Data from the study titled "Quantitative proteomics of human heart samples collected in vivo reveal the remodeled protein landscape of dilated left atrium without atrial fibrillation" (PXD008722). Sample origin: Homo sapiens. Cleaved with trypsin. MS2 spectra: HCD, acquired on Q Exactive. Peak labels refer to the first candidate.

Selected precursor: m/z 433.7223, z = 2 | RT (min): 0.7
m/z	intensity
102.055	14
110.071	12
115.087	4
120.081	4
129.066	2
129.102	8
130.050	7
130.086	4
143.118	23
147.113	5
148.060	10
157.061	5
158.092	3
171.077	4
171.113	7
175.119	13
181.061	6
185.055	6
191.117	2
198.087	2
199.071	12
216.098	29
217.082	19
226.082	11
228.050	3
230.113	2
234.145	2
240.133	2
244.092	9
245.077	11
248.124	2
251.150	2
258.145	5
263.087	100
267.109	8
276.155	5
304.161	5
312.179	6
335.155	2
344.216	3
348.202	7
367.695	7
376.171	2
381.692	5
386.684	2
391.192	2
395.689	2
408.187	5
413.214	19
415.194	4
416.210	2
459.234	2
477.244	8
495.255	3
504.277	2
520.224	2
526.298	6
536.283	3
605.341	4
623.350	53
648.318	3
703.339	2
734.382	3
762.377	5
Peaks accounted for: 147.113 [y1 +K], 276.155 [y2 +E], 413.214 [y3 +H], 526.298 [y4 +L], 623.350 [y5 +P], 312.179 [y5 2+], 244.092 [b2 +NE], 129.102 [y1-H2O], 130.086 [y1-NH3], 258.145 [y2-H2O], 605.341 [y5-H2O], 734.382 [y6-H2O], 367.695 [y6-H2O 2+], 226.082 [b2-H2O], 216.098 [a2], 348.202 [internal PLH], 477.244 [internal EPLH], 102.055 [imm E], 110.071 [imm H]
ID: NEPLHEK
Certainty: 99%
Chemical formula: C37H59N11O13
Theoretical neutral mass: 865.4294 Da
Backbone bonds with an ion: 5 of 6
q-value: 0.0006
Source protein: Leiomodin-1 (LMOD1, P29536)
Location: 274-280
Stretches of unproven order: N1-E2